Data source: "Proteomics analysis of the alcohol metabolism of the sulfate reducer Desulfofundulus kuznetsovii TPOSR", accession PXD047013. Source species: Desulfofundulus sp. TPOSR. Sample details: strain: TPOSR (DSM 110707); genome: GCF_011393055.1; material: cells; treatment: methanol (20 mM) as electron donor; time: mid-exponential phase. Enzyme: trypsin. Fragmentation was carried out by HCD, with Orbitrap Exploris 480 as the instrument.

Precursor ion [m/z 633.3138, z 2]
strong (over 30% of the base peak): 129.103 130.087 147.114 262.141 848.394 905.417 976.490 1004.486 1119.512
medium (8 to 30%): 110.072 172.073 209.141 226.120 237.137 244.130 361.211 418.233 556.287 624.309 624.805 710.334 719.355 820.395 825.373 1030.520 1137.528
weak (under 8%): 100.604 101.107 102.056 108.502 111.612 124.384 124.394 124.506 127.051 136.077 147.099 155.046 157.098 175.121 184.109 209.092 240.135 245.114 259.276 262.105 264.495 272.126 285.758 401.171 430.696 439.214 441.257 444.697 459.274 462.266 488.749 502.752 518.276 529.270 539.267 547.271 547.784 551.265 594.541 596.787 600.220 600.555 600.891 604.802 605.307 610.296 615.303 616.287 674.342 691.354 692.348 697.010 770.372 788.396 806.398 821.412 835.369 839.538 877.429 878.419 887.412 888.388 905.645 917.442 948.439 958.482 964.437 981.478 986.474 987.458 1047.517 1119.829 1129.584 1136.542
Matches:
  GNIRDYEGVDK (99%)
Mods: none | Elemental formula: C53H84N16O20 | Precursor error: +6.5 ppm | Share of listed intensity explained: 79% | Cleavages seen: 10 of 10 | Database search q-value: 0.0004 | Protein match: Iron-containing alcohol dehydrogenase (GFC01_00315, A0A6N7IMC2)
Peak labels:
* 262.141 = y2
* 1119.512 = b10
* 1004.486 = b9
* 905.417 = b8
* 976.490 = a9
* 147.114 = y1
* 129.103 = y1-18
* 848.394 = b7
* 130.087 = y1-17
* 418.233 = y4
* 556.287 = b5
* 624.805 = prec-17^2+
* 624.309 = prec-18^2+
* 244.130 = y2-18
* 820.395 = a7
* 825.373 = y7
* 710.334 = y6
* 719.355 = b6
* 172.073 = b2
* 361.211 = y3
* 245.114 = y2-17
* 441.257 = b4
* 964.437 = y8-17
* 691.354 = a6
* 136.077 = immonium Y
* 272.126 = internal GVD
* 547.271 = y5
* 539.267 = b5-17
* 547.784 = y9^2+
* 888.388 = b8-17
* 502.752 = b9^2+
* 155.046 = b2-17
* 987.458 = b9-17
* 157.098 = internal GV
* 986.474 = b9-18
* 102.056 = immonium E
* 101.107 = immonium K
* 981.478 = y8
* 605.307 = y10^2+ iso1
* 604.802 = y10^2+
* 887.412 = b8-18
* 529.270 = y5-18
* 444.697 = b8-17^2+
* 401.171 = internal EGVD